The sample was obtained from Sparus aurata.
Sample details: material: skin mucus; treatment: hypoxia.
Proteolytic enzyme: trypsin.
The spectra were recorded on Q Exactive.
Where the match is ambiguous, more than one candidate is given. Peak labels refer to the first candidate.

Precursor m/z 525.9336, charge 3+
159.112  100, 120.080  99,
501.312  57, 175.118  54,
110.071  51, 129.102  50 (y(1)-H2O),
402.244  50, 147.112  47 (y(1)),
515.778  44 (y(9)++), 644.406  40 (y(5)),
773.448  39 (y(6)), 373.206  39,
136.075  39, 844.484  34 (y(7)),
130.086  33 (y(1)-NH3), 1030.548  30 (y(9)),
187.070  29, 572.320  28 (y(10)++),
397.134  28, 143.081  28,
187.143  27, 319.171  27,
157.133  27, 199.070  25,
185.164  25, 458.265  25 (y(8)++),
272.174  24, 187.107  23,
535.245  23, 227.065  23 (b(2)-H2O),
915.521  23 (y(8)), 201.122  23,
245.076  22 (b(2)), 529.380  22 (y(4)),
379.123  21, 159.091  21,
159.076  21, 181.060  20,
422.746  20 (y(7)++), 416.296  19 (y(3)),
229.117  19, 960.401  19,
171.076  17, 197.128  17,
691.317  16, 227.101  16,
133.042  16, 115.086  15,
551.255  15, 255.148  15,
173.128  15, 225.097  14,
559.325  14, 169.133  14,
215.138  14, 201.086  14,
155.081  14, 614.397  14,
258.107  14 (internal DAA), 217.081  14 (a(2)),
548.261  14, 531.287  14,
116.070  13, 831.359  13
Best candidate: EDSTLDAAEDILRK - almost certain
Mods: none | Chemical formula: C65H110N18O27 | Calculated mass: 1574.7788 Da | Explained intensity: 30% | Bonds covered: 10 of 13 | Organism: Sparus aurata | Precursor neutral mass: 1574.779 Da | Order not shown by the fragments: E1-D2, S3-T4, L12-R13